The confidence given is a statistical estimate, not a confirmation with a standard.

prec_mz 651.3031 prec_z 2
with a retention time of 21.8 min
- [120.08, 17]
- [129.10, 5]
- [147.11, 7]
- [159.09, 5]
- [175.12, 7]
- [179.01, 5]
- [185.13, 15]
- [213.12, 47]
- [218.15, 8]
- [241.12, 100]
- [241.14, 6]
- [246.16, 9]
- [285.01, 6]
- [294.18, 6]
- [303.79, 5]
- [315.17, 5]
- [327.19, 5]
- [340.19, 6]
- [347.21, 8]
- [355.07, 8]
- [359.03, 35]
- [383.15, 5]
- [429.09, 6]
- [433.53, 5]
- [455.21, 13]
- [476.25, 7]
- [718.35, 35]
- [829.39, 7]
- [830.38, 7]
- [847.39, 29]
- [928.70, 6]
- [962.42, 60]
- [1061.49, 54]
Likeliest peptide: [Delta:H(2)C(2)]-VDVDENQETAR
Probability correct: 0.85
Competing matches: other (0.15)
Modified residues: an acetaldehyde adduct on the N-terminus
Mass error: +1.6 ppm
Bonds covered: 8 of 10
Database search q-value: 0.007
Neutral mass: 1300.592 Da
Order not shown by the fragments: V1-D2, N6-Q7
Peak assignments: 175.12 = y1+ +R | 246.16 = y2+ +A | 347.21 = y3+ +T | 476.25 = y4+ +E | 718.35 = y6+ +NQ | 847.39 = y7+ +E | 962.42 = y8+ +D | 1061.49 = y9+ +V | 241.12 = b2+ +[Delta:H(2)C(2)]-VD | 340.19 = b3+ +V | 455.21 = b4+ +D | 829.39 = y7-H2O+ | 213.12 = a2+

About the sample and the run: Enzyme used for proteolysis: trypsin. Note that the data were acquired on Q Exactive HF with HCD fragmentation.